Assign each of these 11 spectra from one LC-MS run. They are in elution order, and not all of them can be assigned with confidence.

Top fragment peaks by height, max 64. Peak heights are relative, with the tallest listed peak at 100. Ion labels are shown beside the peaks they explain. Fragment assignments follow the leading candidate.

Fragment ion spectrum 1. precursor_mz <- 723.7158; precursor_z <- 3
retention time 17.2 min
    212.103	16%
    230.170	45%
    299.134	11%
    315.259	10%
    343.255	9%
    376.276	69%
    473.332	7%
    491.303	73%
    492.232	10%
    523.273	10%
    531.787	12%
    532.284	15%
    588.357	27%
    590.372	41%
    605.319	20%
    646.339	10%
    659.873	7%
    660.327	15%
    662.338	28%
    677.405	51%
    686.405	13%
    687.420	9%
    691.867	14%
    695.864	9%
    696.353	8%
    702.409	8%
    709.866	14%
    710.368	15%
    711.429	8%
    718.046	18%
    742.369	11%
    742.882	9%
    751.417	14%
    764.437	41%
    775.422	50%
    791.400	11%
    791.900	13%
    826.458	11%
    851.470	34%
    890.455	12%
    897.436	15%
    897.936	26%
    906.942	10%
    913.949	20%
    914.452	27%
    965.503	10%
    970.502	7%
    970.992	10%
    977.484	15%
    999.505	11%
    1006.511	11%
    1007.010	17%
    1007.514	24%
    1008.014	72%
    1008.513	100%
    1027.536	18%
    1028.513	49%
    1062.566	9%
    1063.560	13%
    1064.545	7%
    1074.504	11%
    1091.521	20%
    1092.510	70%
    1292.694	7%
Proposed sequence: unknown

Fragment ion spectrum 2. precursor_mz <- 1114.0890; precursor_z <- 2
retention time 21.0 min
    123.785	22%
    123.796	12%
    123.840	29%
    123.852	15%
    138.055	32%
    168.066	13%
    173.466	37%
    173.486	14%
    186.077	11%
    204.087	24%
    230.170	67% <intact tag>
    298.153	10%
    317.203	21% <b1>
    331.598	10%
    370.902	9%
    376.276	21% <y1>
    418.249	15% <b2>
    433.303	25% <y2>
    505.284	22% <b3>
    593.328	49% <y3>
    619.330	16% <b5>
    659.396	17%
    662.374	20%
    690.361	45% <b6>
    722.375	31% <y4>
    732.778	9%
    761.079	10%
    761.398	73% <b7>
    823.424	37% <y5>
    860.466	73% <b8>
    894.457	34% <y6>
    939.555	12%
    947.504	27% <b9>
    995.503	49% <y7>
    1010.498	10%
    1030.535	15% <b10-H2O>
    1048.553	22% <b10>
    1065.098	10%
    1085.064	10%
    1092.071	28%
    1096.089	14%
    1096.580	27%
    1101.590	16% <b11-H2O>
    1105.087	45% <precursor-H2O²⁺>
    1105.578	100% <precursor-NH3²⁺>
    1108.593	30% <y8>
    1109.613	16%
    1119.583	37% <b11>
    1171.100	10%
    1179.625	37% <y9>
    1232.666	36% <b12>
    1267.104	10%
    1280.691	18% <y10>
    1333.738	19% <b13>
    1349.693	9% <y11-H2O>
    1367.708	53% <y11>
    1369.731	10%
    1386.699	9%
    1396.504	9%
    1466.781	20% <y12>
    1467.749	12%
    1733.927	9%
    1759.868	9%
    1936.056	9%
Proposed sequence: (tmt)-STSGGAAVSTALTATEC(cam)GK(tmt) - 0.99
Modifications: a TMT 6/10/11-plex tag on the N-terminus, carbamidomethylation on C17 and a TMT 6/10/11-plex tag on K19
Chemical formula: C86[13C]8H161N23[15N]2O34S
Calculated mass: 2226.1568 Da
Share of listed intensity explained: 68%
Stretches of unproven order: none

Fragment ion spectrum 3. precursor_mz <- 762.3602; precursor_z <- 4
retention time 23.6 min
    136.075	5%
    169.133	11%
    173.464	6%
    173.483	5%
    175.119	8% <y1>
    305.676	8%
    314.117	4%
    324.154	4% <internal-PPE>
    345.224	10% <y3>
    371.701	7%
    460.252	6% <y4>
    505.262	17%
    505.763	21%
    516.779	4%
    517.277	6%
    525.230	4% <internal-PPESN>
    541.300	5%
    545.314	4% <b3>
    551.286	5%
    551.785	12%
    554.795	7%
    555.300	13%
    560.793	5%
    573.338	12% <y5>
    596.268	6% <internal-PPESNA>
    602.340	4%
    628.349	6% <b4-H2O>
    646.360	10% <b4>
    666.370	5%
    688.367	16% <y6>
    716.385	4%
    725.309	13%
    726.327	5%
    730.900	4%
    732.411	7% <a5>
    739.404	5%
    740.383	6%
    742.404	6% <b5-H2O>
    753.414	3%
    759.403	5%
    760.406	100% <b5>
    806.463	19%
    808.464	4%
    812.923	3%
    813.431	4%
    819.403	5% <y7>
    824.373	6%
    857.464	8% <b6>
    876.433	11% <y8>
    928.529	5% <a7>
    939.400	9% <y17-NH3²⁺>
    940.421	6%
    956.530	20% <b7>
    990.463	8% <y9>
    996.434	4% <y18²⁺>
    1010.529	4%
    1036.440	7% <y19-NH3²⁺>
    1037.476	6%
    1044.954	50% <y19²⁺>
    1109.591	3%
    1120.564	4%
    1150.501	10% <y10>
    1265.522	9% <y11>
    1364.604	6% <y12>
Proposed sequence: (tmt)-VDTTNPVPPESNAEVDC(cam)NGMDLDAVR isolated at M+2 - 0.99
Modifications: a TMT 6/10/11-plex tag on the N-terminus and carbamidomethylation on C17
Chemical formula: C122[13C]4H203N34[15N]O48S2
Calculated mass: 3043.4066 Da
Share of listed intensity explained: 58%
Stretches of unproven order: V1-T3, P9-E14, A24-V25

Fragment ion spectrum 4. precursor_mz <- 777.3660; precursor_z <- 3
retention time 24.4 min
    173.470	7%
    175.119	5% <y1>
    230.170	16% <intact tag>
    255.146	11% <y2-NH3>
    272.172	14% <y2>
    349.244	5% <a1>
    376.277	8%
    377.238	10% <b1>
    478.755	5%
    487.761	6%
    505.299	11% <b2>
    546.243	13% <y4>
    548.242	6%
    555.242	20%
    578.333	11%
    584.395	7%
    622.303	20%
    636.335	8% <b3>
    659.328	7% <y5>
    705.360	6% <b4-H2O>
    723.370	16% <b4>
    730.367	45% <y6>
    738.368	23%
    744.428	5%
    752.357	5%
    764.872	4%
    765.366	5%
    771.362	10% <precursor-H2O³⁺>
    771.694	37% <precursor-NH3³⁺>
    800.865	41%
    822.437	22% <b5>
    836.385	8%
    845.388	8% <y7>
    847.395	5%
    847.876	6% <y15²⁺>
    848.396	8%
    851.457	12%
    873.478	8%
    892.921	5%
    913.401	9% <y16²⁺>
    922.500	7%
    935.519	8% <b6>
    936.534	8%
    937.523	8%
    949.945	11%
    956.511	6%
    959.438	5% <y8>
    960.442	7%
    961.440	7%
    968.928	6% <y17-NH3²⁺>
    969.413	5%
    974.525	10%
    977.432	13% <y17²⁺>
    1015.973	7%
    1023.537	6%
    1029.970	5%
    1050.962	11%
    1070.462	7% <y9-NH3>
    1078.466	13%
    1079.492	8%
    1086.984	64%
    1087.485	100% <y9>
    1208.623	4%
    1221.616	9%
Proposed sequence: (tmt)-FQMSVINGDQNDAINC(cam)PR with a sodium ion in place of a proton (+21.982 Da); the site is not settled - 0.90

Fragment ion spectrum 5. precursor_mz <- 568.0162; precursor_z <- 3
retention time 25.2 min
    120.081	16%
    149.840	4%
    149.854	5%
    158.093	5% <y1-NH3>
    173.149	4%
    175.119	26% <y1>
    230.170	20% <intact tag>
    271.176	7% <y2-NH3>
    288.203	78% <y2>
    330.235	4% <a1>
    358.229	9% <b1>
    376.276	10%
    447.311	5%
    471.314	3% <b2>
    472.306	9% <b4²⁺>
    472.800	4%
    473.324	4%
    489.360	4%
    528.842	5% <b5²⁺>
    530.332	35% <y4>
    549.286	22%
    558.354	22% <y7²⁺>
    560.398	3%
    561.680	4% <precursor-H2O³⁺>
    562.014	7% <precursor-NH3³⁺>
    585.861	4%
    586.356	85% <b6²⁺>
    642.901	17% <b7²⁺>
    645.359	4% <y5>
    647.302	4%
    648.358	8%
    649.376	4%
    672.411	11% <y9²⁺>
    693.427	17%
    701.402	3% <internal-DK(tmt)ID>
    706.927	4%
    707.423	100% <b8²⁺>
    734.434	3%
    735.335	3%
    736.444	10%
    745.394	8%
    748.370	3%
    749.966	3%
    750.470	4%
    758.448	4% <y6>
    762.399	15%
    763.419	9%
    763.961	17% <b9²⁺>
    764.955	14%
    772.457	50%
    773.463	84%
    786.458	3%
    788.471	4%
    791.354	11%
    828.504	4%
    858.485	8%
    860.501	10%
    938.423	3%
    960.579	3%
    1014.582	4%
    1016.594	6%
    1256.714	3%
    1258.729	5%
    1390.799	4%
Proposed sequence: (tmt)-QLDK(tmt)IDLELR isolated at M+1 - 0.99
Modifications: a TMT 6/10/11-plex tag on the N-terminus and a TMT 6/10/11-plex tag on K4
Chemical formula: C70[13C]8H135N17[15N]2O22
Calculated mass: 1700.0238 Da
Share of listed intensity explained: 55%
Stretches of unproven order: none

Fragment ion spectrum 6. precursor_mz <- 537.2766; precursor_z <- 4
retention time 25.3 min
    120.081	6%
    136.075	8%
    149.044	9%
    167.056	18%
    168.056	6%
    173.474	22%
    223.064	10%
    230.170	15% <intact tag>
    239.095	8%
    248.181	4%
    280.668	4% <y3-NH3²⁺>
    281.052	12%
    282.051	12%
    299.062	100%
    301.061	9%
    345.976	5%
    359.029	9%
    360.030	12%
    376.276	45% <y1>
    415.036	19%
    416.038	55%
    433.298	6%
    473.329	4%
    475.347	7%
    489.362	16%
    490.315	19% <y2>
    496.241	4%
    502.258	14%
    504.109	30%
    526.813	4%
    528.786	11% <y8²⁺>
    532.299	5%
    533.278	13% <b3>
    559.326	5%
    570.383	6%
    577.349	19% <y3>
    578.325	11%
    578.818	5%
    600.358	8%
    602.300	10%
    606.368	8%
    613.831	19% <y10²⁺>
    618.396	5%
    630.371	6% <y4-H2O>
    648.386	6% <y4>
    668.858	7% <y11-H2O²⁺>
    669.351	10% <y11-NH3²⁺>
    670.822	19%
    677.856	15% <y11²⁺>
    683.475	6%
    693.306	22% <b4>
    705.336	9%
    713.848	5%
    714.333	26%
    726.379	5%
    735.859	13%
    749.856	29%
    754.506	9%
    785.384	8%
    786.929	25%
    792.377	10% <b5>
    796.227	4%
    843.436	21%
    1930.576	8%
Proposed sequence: (tmt)-SSEC(cam)VQAVLDSAASNK(tmt) with a sodium ion in place of a proton (+21.982 Da) (unlocalised) - 0.90

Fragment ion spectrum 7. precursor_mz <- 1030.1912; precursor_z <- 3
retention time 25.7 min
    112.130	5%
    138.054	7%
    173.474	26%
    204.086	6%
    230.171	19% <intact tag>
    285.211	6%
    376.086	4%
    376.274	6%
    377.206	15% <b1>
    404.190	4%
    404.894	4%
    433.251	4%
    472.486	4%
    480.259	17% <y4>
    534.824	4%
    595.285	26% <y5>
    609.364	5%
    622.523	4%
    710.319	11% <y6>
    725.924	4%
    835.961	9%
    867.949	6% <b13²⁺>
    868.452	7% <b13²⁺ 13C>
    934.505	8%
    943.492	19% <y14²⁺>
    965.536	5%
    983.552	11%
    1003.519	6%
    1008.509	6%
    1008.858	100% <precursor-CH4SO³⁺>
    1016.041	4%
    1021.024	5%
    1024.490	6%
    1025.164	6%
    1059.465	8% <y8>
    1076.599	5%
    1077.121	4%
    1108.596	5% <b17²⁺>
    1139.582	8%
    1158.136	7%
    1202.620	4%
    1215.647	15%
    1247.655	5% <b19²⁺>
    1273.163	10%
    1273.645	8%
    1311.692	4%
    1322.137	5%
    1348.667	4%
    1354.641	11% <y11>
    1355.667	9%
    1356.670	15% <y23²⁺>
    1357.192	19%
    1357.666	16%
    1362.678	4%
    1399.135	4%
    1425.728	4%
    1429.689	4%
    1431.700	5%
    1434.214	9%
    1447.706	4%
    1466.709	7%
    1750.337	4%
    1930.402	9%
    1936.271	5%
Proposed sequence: (tmt)-M(ox)PAQGTLSGDSSK(tmt)PVVWYN(deam)DASFR - 0.80

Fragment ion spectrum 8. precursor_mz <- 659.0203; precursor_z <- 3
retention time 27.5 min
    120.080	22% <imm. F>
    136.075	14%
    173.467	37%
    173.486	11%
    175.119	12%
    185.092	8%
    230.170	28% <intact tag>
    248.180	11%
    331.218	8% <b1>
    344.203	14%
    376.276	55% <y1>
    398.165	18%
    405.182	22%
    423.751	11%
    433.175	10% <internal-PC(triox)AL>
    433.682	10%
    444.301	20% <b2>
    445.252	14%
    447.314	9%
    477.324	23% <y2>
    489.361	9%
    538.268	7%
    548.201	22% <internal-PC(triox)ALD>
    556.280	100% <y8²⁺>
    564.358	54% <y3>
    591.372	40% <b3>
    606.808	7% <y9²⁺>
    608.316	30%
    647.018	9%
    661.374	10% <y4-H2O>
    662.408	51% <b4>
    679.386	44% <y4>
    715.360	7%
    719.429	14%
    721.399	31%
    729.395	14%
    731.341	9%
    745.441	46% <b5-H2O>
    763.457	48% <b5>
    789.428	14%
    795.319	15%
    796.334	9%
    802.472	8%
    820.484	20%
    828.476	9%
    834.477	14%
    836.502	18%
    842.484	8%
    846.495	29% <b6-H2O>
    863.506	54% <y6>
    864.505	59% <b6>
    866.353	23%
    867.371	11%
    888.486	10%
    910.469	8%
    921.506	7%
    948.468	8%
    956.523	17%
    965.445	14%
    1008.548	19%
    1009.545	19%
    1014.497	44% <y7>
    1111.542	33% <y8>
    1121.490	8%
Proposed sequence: (tmt)-TLFATTPC(triox)ALDSTK(tmt) - 0.90
Modifications: a TMT 6/10/11-plex tag on the N-terminus, trioxidation on C8 and a TMT 6/10/11-plex tag on K14
Chemical formula: C80[13C]8H145N17[15N]2O29S
Calculated mass: 1974.0385 Da
Share of listed intensity explained: 58%
Stretches of unproven order: A9-L10

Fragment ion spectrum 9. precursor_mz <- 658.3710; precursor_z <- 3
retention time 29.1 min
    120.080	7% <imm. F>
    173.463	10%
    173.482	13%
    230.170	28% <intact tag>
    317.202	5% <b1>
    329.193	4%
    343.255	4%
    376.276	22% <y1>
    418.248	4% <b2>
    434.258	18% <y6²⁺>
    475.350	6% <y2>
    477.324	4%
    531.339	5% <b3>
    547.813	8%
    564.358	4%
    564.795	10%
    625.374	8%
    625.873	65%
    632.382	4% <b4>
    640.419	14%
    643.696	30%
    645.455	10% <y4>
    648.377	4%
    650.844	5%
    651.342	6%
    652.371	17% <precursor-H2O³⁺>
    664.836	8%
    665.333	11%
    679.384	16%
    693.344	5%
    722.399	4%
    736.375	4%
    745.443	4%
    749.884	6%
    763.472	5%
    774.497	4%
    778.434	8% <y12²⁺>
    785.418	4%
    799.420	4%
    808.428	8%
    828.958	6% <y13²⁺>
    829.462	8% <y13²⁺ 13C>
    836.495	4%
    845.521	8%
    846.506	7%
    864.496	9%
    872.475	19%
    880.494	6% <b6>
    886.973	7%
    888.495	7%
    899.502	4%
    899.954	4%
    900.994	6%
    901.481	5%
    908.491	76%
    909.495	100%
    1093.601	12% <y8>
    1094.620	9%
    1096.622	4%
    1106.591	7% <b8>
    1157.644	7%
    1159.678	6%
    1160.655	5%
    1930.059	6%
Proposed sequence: (tmt)-STLTFTPEAEGLVK(tmt) + a sodium ion in place of a proton (+21.982 Da) (site open) - 0.90

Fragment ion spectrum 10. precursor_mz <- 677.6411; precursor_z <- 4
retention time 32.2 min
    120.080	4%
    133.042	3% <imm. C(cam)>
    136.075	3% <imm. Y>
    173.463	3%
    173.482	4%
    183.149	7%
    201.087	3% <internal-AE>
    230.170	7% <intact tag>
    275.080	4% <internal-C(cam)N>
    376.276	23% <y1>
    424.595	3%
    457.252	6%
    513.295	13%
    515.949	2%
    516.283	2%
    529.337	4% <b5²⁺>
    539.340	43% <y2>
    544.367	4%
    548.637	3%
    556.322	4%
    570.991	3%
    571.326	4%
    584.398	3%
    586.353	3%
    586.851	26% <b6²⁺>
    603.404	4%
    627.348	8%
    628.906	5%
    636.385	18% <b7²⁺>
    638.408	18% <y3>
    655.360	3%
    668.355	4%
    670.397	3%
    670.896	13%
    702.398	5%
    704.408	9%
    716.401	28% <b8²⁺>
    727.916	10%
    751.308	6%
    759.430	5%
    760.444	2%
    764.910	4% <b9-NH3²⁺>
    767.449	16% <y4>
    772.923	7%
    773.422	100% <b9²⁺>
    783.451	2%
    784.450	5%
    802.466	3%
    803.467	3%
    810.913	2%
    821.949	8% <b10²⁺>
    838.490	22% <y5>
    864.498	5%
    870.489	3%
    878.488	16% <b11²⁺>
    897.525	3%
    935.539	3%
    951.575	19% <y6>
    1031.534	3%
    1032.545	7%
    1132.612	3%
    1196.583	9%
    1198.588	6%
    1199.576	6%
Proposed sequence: (tmt)-LK(tmt)EVEDVC(cam)NPIIAEVYK(tmt) isolated at M+1 - 0.99
Modifications: a TMT 6/10/11-plex tag on the N-terminus, a TMT 6/10/11-plex tag on K2, carbamidomethylation on C8 and a TMT 6/10/11-plex tag on K17
Chemical formula: C114[13C]12H207N24[15N]3O35S
Calculated mass: 2705.5282 Da
Share of listed intensity explained: 63%
Stretches of unproven order: L1-E5

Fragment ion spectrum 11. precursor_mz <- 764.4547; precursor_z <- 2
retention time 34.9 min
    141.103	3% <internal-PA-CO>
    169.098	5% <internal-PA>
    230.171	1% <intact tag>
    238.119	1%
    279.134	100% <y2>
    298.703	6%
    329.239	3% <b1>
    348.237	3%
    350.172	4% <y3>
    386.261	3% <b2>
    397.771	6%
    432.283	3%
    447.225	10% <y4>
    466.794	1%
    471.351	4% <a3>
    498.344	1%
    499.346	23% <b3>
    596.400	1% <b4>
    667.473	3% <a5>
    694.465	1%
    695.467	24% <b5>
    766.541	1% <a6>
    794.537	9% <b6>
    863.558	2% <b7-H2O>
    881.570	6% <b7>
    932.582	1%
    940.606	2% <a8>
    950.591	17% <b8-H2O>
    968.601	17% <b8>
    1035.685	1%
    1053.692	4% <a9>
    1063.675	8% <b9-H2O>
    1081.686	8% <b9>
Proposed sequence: (tmt)-VGLPVVSSIPAPY - 0.99
Modifications: a TMT 6/10/11-plex tag on the N-terminus
Chemical formula: C70[13C]4H119N14[15N]O19
Calculated mass: 1526.8911 Da
Share of listed intensity explained: 91%
Stretches of unproven order: P12-Y13

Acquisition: The origin of the sample is Chlamydomonas reinhardtii. The sample: material: extracellular vesicles from culture medium. The peptides come from proteins digested with trypsin. These are HCD spectra acquired on Orbitrap Fusion.